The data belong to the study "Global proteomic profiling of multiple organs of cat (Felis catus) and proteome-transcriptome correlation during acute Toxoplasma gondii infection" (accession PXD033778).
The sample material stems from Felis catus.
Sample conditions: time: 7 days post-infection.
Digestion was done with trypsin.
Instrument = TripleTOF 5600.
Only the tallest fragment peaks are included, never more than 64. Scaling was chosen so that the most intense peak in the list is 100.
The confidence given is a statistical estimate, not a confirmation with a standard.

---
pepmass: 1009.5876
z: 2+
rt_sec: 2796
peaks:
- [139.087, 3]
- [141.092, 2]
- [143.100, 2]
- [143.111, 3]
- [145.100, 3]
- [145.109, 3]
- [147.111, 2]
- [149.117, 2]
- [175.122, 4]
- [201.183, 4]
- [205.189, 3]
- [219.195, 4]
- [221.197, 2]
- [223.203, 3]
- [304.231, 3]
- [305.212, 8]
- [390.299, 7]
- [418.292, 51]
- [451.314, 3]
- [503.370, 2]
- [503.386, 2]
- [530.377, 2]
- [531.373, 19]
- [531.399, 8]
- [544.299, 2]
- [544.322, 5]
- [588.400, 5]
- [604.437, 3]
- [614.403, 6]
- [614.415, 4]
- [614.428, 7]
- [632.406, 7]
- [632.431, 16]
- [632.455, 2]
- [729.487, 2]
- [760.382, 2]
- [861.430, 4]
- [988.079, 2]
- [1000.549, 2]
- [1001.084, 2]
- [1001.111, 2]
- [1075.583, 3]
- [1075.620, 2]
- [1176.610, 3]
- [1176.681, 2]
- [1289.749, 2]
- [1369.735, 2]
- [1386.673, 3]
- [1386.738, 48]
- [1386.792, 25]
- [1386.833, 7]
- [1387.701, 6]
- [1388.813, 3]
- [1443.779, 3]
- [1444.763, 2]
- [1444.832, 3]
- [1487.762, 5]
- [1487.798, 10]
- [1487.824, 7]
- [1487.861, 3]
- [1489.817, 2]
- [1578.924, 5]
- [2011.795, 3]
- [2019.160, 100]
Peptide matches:
1. [iTRAQ8plex]-LLTPITTLTSEQIQR	confident
Elemental formula: C82[13C]7H156N23[15N]O28
Monoisotopic mass: 2017.1726 Da
Bond coverage: 10 of 14
Organism: Felis catus
Measured neutral mass: 2017.161 Da
Order not shown by the fragments: T7-L8, S10-E11, Q12-Q14
Explained peaks:
  175.122 y1+
  305.212 tag ion
  390.299 a1+
  418.292 b1+
  503.386 a2+
  531.373 b2+
  544.322 y4+
  604.437 a3+
  614.415 b3-H2O+
  632.431 b3+
  729.487 b4+
  760.382 y6+
  861.430 y7+
  1001.084 p-NH3++
  1075.583 y9+
  1176.610 y10+
  1369.735 y12-NH3+
  1386.738 y12+
  1487.798 y13+